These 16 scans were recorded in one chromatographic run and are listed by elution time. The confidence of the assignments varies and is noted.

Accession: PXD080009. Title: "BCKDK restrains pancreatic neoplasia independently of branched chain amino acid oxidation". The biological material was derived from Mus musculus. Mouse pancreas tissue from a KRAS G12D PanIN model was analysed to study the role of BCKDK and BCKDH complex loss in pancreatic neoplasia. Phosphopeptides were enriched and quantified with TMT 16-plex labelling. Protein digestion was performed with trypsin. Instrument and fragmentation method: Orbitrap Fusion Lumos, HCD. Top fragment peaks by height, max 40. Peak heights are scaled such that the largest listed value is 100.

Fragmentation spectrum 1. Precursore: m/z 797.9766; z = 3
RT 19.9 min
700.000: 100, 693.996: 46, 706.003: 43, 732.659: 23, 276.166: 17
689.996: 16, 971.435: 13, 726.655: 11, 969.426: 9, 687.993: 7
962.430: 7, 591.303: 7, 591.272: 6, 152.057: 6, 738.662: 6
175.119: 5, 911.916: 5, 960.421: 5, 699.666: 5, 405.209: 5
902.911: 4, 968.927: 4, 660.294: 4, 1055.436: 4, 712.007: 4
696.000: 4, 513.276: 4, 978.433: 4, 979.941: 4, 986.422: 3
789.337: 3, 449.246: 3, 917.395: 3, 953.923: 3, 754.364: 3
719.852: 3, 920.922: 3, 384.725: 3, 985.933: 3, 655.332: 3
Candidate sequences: {"(+304.21)-T(+79.97)HSREQSS(+79.97)QES(+79.97)GEETR": "45%", "(+304.21)-T(+79.97)HSREQS(+79.97)SQES(+79.97)GEETR": "25%", "(+304.21)-THS(+79.97)REQSS(+79.97)QES(+79.97)GEETR": "10%", "(+304.21)-THS(+79.97)REQS(+79.97)SQES(+79.97)GEETR": "5%"}
Measured neutral mass: 2390.908 Da
Identified fragments (best match): 175.119 [y1+]; 276.166 [y2+]; 384.725 [b4-H3PO4++]; 405.209 [y3+]; 449.246 [b5-H3PO4++]; 513.276 [b6-H3PO4++]; 591.272 [y5+]; 660.294 [y6-H3PO4+]; 789.337 [y7-H3PO4+]; 917.395 [y8-H3PO4+]; 978.433 [b5-NH3+]

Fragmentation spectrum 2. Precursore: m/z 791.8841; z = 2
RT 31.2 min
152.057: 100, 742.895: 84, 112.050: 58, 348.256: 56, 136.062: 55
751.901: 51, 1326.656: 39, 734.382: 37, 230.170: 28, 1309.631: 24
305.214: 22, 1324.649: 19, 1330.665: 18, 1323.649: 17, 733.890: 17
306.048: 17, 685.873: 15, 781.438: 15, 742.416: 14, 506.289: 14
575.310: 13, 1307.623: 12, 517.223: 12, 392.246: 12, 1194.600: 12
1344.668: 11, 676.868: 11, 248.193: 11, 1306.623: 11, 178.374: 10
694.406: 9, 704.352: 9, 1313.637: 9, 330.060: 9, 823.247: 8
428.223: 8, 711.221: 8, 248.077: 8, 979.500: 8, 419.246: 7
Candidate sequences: {"(+304.21)-SNS(+79.97)ESK(+304.21)EN": "95%"}
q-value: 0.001
Measured neutral mass: 1581.754 Da
Specificity: one end was not made by the enzyme
Identified fragments: 305.214 [tag ion]; 392.246 [b1+]; 506.289 [b2+]; 575.310 [b3-H3PO4+]; 676.868 [b7-H3PO4++]; 694.406 [y3+]; 704.352 [b4-H3PO4+]; 742.895 [parent-H3PO4++]; 781.438 [y4+]; 979.500 [y6-H3PO4+]

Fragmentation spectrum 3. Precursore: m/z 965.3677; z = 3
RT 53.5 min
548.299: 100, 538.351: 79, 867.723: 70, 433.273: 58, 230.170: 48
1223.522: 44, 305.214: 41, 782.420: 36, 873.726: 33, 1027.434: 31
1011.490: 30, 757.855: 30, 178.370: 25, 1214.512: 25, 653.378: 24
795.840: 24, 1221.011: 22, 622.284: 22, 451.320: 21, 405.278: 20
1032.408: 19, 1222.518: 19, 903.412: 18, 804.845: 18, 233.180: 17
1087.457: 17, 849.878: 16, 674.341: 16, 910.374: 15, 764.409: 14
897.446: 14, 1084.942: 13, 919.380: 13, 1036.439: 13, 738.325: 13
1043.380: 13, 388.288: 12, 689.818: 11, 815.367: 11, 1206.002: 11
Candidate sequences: {"(+304.21)-QNGS(+79.97)NDS(+79.97)DRYS(+79.97)DNDEDSK(+304.21)": "70%", "(+304.21)-QNGSNDS(+79.97)DRY(+79.97)S(+79.97)DNDEDSK(+304.21)": "20%"}
Measured neutral mass: 2893.081 Da
Identified fragments (best match): 305.214 [tag ion]; 405.278 [a1+]; 433.273 [b1+]; 451.320 [y1+]; 538.351 [y2+]; 653.378 [y3+]; 757.855 [y10-H3PO4++]; 764.409 [y4-H2O+]; 782.420 [y4+]; 815.367 [y11-H3PO4++]; 897.446 [y5+]; 1011.490 [y6+]

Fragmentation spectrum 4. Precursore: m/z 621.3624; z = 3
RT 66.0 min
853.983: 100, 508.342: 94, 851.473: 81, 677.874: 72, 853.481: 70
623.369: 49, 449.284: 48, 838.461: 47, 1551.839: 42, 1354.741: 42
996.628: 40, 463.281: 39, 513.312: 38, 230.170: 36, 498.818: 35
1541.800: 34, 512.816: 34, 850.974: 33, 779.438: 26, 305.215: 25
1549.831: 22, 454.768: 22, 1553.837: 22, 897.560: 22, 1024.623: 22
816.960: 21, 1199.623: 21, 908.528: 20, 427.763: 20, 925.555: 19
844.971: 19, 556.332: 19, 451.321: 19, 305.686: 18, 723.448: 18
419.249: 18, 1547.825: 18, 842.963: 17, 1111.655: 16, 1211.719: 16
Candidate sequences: {"(+304.21)-S(-18.01)RPLNAVSQDGK(+304.21)": "90%"}
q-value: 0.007
Measured neutral mass: 1861.065 Da
Identified fragments: 305.215 [tag ion]; 305.686 [b3-NH3++]; 419.249 [b5-NH3++]; 427.763 [b5++]; 451.321 [y1+]; 454.768 [b6-NH3++]; 463.281 [b6++]; 508.342 [y2+]; 512.816 [b7++]; 513.312 [b2-NH3+]; 556.332 [b8++]; 623.369 [y3+]; 677.874 [b10++]; 723.448 [b4-NH3+]; 838.461 [y5+]; 897.560 [a6+]; 908.528 [b6-NH3+]; 925.555 [b6+]; 996.628 [a7+]; 1024.623 [b7+]; 1111.655 [b8+]; 1354.741 [b10+]

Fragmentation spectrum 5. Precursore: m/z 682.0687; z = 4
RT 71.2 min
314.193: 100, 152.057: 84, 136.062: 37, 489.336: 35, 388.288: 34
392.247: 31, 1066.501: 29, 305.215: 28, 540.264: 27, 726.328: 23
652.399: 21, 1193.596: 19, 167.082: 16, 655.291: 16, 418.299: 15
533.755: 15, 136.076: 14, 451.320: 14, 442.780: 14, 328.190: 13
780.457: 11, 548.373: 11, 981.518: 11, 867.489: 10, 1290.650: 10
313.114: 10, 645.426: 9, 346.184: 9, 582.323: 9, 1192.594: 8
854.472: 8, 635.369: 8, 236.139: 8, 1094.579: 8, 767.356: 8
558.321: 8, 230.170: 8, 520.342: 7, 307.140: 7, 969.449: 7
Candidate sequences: {"(+304.21)-IAYQSSAS(+79.97)PPDSAPGSVAN(+0.98)GHGGGR": "85%"}
Measured neutral mass: 2724.246 Da
Identified fragments: 136.076 [imm. Y]; 305.215 [tag ion]; 346.184 [y4+]; 418.299 [b1+]; 489.336 [b2+]; 533.755 [y12++]; 540.264 [y6+]; 652.399 [b3+]; 655.291 [y7+]; 726.328 [y8+]; 767.356 [y17++]; 780.457 [b4+]; 867.489 [b5+]; 969.449 [y11+]; 1066.501 [y12+]; 1094.579 [b8-H3PO4+]

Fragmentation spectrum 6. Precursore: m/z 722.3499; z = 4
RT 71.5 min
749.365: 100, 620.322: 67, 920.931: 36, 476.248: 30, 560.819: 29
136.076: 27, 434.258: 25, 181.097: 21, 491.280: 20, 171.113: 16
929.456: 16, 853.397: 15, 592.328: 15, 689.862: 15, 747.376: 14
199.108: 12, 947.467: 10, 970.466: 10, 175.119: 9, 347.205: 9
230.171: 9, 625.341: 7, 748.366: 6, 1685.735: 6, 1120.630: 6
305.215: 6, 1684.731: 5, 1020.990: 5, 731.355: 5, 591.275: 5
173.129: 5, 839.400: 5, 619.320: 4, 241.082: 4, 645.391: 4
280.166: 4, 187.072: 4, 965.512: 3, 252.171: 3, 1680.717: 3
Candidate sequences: {"(+304.21)-EGEEPTVYS(-18.01)DDEEPK(+304.21)DETAR": "80%", "(+304.21)-EGEEPTVYSD(-18.01)DEEPK(+304.21)DETAR": "5%"}
Measured neutral mass: 2885.370 Da
Identified fragments (best match): 136.076 [imm. Y]; 171.113 [PT-CO internal]; 175.119 [y1+]; 181.097 [PT-H2O internal]; 187.072 [GE internal]; 199.108 [PT internal]; 305.215 [tag ion]; 347.205 [y3+]; 434.258 [b1+]; 476.248 [y4+]; 491.280 [b2+]; 560.819 [y7++]; 591.275 [y5+]; 592.328 [a3+]; 620.322 [b3+]; 625.341 [y8++]; 645.391 [PK(+304.21)D internal]; 689.862 [y9++]; 731.355 [b4-H2O+]; 747.376 [y10++]; 749.365 [b4+]; 839.400 [y12++]; 920.931 [y13++]; 929.456 [b6-H2O+]; 947.467 [b6+]; 970.466 [y14++]; 1020.990 [y15++]; 1120.630 [y7+]

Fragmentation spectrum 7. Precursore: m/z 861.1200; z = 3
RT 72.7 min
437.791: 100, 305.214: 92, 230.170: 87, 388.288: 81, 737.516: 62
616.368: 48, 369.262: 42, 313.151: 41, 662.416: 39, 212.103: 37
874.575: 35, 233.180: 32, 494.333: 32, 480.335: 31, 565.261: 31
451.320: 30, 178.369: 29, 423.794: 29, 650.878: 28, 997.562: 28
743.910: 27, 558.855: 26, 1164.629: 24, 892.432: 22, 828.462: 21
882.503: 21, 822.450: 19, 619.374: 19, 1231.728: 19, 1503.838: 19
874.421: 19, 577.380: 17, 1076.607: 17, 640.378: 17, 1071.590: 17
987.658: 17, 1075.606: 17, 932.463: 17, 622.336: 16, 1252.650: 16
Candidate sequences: {"(+304.21)-K(+304.21)HIEDS(+79.97)GEK(+304.21)PNTFS": "60%"}
Measured neutral mass: 2580.338 Da
Identified fragments: 212.103 [PN internal]; 305.214 [tag ion]; 313.151 [PNT internal]; 369.262 [b1++]; 437.791 [b2++]; 494.333 [b3++]; 558.855 [b4++]; 565.261 [y5+]; 616.368 [b5++]; 619.374 [GEK(+304.21) internal]; 650.878 [b6-H3PO4++]; 737.516 [b1+]; 743.910 [b8-H3PO4++]; 828.462 [parent-H3PO4+++]; 874.575 [b2+]; 987.658 [b3+]; 997.562 [y6+]; 1231.728 [b5+]; 1252.650 [y9-H3PO4+]

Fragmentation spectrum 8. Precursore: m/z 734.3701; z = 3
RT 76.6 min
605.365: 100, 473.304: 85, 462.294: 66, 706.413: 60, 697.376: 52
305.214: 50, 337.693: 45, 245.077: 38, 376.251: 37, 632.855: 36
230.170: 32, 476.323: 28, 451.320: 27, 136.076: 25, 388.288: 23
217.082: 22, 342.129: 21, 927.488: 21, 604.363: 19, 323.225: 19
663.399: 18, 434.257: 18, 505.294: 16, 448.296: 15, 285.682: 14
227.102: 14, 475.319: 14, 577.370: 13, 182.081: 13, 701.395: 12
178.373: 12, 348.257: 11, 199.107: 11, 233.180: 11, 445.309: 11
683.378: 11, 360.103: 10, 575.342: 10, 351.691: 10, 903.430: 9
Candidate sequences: {"(+304.21)-PAPPPQSQS(+79.97)PEVEQLGR": "45%", "(+304.21)-PAPPPQS(+79.97)QSPEVEQLGR": "15%"}
Measured neutral mass: 2200.088 Da
Identified fragments (best match): 305.214 [tag ion]; 445.309 [a2+]; 473.304 [b2+]; 683.378 [y6-H2O+]; 701.395 [y6+]; 927.488 [y8+]

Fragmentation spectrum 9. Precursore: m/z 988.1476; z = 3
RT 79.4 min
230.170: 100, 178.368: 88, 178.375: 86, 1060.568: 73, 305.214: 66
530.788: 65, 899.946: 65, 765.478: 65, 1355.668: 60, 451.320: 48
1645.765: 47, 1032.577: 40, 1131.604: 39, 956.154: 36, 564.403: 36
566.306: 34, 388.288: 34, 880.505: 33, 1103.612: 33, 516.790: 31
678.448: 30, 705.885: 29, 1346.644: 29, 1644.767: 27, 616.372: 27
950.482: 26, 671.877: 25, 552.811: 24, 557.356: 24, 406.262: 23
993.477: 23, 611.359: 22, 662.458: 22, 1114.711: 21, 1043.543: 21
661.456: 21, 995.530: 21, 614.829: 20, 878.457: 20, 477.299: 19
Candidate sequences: {"(+304.21)-TARPNSEAPLS(+79.97)GSEDADDSNK(+304.21)L": "90%", "(+304.21)-TARPNSEAPLSGS(+79.97)EDADDSNK(+304.21)L": "5%"}
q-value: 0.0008
Measured neutral mass: 2961.421 Da
Specificity: one end was not made by the enzyme
Identified fragments (best match): 305.214 [tag ion]; 406.262 [b1+]; 477.299 [b2+]; 530.788 [b7++]; 564.403 [y2+]; 566.306 [b8++]; 614.829 [b9++]; 616.372 [b3-NH3+]; 678.448 [y3+]; 705.885 [b11-H3PO4++]; 765.478 [y4+]; 880.505 [y5+]; 899.946 [b15-H3PO4++]; 995.530 [y6+]; 1032.577 [a7+]; 1043.543 [b7-NH3+]; 1060.568 [b7+]; 1103.612 [a8+]; 1131.604 [b8+]

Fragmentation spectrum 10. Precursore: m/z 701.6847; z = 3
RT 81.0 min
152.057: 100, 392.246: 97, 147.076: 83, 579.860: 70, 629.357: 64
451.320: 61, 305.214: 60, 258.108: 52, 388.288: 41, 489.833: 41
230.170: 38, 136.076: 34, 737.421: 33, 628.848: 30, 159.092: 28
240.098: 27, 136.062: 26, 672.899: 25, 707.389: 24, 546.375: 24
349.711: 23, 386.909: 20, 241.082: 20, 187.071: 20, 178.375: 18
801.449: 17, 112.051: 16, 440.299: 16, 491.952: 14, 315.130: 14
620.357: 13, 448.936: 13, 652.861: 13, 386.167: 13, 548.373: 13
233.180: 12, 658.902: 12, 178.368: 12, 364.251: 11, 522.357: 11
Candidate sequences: {"(+304.21)-SPAS(+79.97)PK(+304.21)WEQAGEQ": "99%"}
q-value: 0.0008
Measured neutral mass: 2102.032 Da
Specificity: one end was not made by the enzyme
Identified fragments: 147.076 [y1+]; 159.092 [imm. W]; 187.071 [GE internal]; 258.108 [y2-H2O+]; 305.214 [tag ion]; 315.130 [y3-H2O+]; 364.251 [a1+]; 386.167 [y4-H2O+]; 392.246 [b1+]; 579.860 [b6-H3PO4++]; 628.848 [b6++]; 629.357 [b4-H3PO4+]; 672.899 [b7-H3PO4++]; 737.421 [b8-H3PO4++]; 801.449 [b9-H3PO4++]

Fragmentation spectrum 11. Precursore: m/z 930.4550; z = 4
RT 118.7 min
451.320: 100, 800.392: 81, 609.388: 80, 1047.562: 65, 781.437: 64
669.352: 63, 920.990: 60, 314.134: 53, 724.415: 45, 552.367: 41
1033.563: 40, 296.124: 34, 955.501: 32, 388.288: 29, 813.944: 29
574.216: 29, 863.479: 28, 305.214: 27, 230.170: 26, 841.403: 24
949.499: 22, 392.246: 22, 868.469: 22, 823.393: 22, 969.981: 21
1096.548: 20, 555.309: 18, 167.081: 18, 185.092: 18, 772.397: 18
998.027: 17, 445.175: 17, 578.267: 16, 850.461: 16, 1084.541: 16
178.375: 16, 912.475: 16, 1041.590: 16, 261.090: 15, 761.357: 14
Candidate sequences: {"(+304.21)-SNISGWWSSDDNLDGEGGAFRSGPASGLM(+15.99)TLGR picked at isotope +1": "45%", "(+304.21)-PGPPGGTSWMSPMEMAK(+304.21)GRNWTSTFPM(+15.99)R": "10%"}
Measured neutral mass: 3717.791 Da (M+1 peak)
Identified fragments (best match): 305.214 [tag ion]; 392.246 [b1+]; 850.461 [y8+]; 949.499 [b6+]

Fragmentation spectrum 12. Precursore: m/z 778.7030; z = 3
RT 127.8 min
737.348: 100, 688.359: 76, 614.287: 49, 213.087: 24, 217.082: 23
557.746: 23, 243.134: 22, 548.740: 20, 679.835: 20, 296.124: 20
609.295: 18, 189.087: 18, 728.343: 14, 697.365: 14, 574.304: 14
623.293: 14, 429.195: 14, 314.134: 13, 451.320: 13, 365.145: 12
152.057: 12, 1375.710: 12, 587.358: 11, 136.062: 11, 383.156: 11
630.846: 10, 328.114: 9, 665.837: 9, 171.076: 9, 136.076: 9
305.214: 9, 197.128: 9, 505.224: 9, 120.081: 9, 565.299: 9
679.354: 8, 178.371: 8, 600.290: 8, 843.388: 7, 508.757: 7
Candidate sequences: {"(+304.21)-RGS(+79.97)GDTSSLIDPDTSLSEL": "40%", "(+304.21)-RGSGDTSS(+79.97)LIDPDTSLSEL": "25%", "(+304.21)-RGSGDTS(+79.97)SLIDPDTSLSEL": "20%", "(+304.21)-RGSGDT(+79.97)SSLIDPDTSLSEL": "5%"}
Measured neutral mass: 2333.087 Da
Identified fragments (best match): 171.076 [TS-H2O internal]; 189.087 [TS internal]; 213.087 [DP internal]; 217.082 [DT internal]; 243.134 [y2-H2O+]; 296.124 [PDT-H2O internal]; 305.214 [tag ion]; 314.134 [PDT internal]; 328.114 [DPD internal]; 429.195 [b5++]; 557.746 [b8-H2O++]; 574.304 [b9-H3PO4++]; 587.358 [b3-H3PO4+]; 614.287 [b9-H2O++]; 623.293 [b9++]; 630.846 [b10-H3PO4++]; 679.835 [b10++]; 688.359 [b11-H3PO4++]; 728.343 [b11-H2O++]; 737.348 [b11++]; 843.388 [b13++]; 1375.710 [b11-H3PO4+]

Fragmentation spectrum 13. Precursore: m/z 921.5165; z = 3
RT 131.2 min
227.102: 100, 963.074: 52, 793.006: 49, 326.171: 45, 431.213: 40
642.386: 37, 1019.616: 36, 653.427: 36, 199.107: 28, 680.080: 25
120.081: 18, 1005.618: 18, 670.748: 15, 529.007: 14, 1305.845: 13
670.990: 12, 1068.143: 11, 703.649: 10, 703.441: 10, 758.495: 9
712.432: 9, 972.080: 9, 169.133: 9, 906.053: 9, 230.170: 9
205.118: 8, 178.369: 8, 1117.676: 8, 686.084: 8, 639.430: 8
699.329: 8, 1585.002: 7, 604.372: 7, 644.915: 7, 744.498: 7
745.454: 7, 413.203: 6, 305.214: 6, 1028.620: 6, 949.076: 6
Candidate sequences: {"(+304.21)-RLEGLK(+304.21)PLS(+79.97)PENLPVPEVS": "40%"}
Measured neutral mass: 2761.528 Da
Identified fragments: 199.107 [PE-CO internal]; 205.118 [y2+]; 227.102 [PE internal]; 305.214 [tag ion]; 326.171 [VPE internal]; 413.203 [y4-H2O+]; 431.213 [y4+]; 644.915 [b6-NH3++]; 653.427 [b6++]; 703.441 [b3+]; 758.495 [b8++]; 793.006 [b9-H3PO4++]; 906.053 [b11-H3PO4++]; 963.074 [b12-H3PO4++]; 1019.616 [b13-H3PO4++]; 1068.143 [b14-H3PO4++]; 1117.676 [b15-H3PO4++]; 1305.845 [b6+]; 1585.002 [b9-H3PO4+]

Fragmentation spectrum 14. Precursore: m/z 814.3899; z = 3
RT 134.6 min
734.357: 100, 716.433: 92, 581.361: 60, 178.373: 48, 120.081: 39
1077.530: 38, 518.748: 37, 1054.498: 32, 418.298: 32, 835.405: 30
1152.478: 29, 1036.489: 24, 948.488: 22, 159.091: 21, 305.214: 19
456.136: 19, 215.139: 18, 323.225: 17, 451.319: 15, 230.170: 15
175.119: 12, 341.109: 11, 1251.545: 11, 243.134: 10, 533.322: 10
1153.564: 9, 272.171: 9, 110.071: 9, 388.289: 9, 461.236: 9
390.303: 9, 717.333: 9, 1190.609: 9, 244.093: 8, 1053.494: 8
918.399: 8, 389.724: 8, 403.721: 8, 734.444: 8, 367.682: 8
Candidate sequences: {"(+304.21)-LYSS(+79.97)SDDVIELTPSNFNR": "35%", "(+304.21)-LYSSS(+79.97)DDVIELTPSNFNR": "35%", "(+304.21)-LYS(+79.97)SSDDVIELTPSNFNR": "25%"}
Measured neutral mass: 2440.148 Da
Identified fragments (best match): 120.081 [imm. F]; 175.119 [y1+]; 215.139 [LT internal]; 243.134 [IE internal]; 305.214 [tag ion]; 367.682 [y6++]; 390.303 [a1+]; 418.298 [b1+]; 581.361 [b2+]; 717.333 [y6-NH3+]; 734.357 [y6+]; 948.488 [y8+]; 1054.498 [b7-H3PO4+]; 1077.530 [y9+]; 1152.478 [b7+]; 1153.564 [b8-H3PO4+]; 1190.609 [y10+]; 1251.545 [b8+]

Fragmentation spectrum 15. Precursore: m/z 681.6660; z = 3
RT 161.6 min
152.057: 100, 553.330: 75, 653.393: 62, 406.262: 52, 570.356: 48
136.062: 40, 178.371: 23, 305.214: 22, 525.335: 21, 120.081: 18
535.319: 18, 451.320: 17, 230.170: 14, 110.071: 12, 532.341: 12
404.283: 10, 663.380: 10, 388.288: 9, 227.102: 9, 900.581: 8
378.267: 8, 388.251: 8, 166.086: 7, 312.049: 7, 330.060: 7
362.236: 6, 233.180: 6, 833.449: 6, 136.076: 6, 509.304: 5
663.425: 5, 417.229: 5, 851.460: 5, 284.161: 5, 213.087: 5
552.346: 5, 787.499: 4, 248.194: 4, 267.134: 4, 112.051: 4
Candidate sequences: {"(+304.21)-VQMTSLGSTGS(+79.97)PVFTF": "45%", "(+304.21)-VQMTSLGS(+79.97)TGSPVFTF": "15%", "(+304.21)-VQMTS(+79.97)LGSTGSPVFTF": "10%", "(+304.21)-VQMT(+79.97)SLGSTGSPVFTF": "5%"}
Measured neutral mass: 2041.976 Da
Identified fragments (best match): 120.081 [imm. F]; 166.086 [y1+]; 267.134 [y2+]; 305.214 [tag ion]; 404.283 [b1+]; 532.341 [b2+]; 663.380 [b3+]; 833.449 [b5-H2O+]; 851.460 [b5+]

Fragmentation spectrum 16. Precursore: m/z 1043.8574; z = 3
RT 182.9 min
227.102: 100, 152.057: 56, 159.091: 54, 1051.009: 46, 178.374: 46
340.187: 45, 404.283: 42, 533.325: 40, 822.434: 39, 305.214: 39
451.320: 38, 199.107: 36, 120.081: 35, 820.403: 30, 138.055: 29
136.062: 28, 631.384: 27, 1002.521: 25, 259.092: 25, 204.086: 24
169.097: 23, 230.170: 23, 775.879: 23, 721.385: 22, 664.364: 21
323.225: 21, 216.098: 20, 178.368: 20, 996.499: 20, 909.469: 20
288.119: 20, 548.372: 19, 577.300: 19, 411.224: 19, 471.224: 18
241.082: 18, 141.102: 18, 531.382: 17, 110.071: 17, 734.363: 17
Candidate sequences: {"(+304.21)-TRS(+79.97)PDVISSASTALSQDIPEIASEALS": "50%"}
Measured neutral mass: 3128.550 Da
Identified fragments: 305.214 [tag ion]; 471.224 [b5++]; 577.300 [b7++]; 631.384 [b3-H3PO4+]; 734.363 [b11-H2O++]; 820.403 [b13-H2O++]; 1051.009 [b17++]